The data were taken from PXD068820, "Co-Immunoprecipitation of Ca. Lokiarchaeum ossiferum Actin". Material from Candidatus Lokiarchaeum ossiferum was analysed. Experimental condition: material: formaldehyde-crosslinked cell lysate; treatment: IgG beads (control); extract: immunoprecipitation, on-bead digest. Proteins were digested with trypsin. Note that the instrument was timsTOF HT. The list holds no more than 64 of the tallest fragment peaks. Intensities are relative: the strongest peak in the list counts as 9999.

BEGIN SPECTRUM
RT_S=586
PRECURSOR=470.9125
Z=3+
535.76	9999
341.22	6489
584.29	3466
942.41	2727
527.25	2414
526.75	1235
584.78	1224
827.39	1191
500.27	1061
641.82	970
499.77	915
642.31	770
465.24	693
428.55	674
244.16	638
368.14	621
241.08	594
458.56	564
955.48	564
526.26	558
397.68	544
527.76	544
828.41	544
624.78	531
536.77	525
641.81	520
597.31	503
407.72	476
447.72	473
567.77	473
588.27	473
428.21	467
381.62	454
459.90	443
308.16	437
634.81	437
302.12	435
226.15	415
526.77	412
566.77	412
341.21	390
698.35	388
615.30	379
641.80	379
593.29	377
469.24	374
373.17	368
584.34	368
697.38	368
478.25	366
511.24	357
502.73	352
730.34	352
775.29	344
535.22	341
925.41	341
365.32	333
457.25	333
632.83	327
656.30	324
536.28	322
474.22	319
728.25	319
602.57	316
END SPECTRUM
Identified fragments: y3 +PPK = 341.22, y5 +KD = 584.34, y7++ +TE = 407.72, y10++ +QEN = 593.29, y11++ +P = 641.81, y11+++ = 428.21, b2 +KP = 226.15, b5 +QEN = 597.31, b6 +T = 698.35, b7 +E = 827.39, b8 +K = 955.48, b8++ = 478.25, b9++ +D = 535.76, b10++ +P = 584.29, y10-NH3++ = 584.78, b8-H2O++ = 469.24, b9-H2O++ = 526.75, b9-NH3++ = 527.25, p-NH3+++ = 465.24, internal EKD = 373.17, internal TEKD = 474.22, y11+++ isotope = 428.55, y11++ isotope = 642.31
Possible sequences:
1) KPQENTEKDPPK: near certain, 99%
Modifications: none | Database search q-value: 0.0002 | Protein: SHSP domain-containing protein (NEF87_001540, A0ABY6HP02) | Species: Candidatus Lokiarchaeum | Precursor neutral mass: 1409.716 Da